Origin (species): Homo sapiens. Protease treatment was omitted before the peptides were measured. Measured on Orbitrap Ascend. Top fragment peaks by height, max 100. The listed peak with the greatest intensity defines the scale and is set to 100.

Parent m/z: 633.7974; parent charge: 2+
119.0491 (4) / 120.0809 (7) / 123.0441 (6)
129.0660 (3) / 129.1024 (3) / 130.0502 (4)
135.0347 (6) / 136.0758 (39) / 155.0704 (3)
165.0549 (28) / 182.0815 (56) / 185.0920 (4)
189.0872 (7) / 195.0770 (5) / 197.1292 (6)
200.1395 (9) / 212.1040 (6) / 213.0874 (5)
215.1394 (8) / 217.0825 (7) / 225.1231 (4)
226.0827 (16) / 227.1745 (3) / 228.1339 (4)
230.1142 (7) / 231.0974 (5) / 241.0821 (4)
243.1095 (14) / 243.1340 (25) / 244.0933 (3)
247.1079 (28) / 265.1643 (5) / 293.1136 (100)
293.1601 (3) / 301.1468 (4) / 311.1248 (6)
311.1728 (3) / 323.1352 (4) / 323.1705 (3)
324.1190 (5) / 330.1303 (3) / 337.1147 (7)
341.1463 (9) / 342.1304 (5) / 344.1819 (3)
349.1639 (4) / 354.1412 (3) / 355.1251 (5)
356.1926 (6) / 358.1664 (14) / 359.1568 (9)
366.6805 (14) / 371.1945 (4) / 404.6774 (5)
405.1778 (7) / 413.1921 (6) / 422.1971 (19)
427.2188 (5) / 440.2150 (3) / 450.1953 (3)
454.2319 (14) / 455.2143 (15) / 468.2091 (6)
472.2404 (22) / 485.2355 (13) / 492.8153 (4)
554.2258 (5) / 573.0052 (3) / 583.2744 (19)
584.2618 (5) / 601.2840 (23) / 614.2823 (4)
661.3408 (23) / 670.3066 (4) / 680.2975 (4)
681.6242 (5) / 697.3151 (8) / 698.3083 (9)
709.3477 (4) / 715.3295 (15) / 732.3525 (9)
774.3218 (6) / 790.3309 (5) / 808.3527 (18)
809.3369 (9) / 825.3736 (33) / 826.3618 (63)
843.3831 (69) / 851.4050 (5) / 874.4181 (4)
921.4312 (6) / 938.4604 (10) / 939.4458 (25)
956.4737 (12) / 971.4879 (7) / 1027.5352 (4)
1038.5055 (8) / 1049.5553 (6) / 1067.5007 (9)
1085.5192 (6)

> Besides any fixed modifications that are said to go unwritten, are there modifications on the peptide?
No, there is none to report.

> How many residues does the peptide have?
10 residues.

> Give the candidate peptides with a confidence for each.
QTELENQLEY
Match probability: 99%
Lower-ranked matches: none in contention

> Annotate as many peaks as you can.
182.0815 -> y1, 311.1248 -> y2, 230.1142 -> b2, 359.1568 -> b3, 472.2404 -> b4, 601.2840 -> b5, 715.3295 -> b6, 843.3831 -> b7, 956.4737 -> b8, 1085.5192 -> b9, 293.1136 -> y2-H2O, 212.1040 -> b2-H2O, 213.0874 -> b2-NH3, 341.1463 -> b3-H2O, 342.1304 -> b3-NH3, 454.2319 -> b4-H2O, 455.2143 -> b4-NH3, 583.2744 -> b5-H2O, 584.2618 -> b5-NH3, 697.3151 -> b6-H2O, 825.3736 -> b7-H2O, 826.3618 -> b7-NH3, 938.4604 -> b8-H2O, 939.4458 -> b8-NH3, 1067.5007 -> b9-H2O, 215.1394 -> internal EL-CO, 225.1231 -> internal EL-H2O, 226.0827 -> internal EN-H2O, 231.0974 -> internal TE, 243.1095 -> internal NQ, 243.1340 -> internal EL, 244.0933 -> internal EN, 344.1819 -> internal TEL, 356.1926 -> internal NQL, 371.1945 -> internal QLE, 485.2355 -> internal LENQ, 136.0758 -> Y immonium

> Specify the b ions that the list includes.
b2, b3, b4, b5, b6, b7, b8 and b9.

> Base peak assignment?
You are looking at y2-H2O at m/z 293.1136, which corresponds to the last 2 residues (EY), charge 1+ after loss of water.

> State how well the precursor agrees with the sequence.
The computed m/z is 633.7961; the error is therefore +2.1 ppm.

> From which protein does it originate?
Serine/threonine-protein kinase TAO3 (TAOK3, Q9H2K8), residues 680 to 689.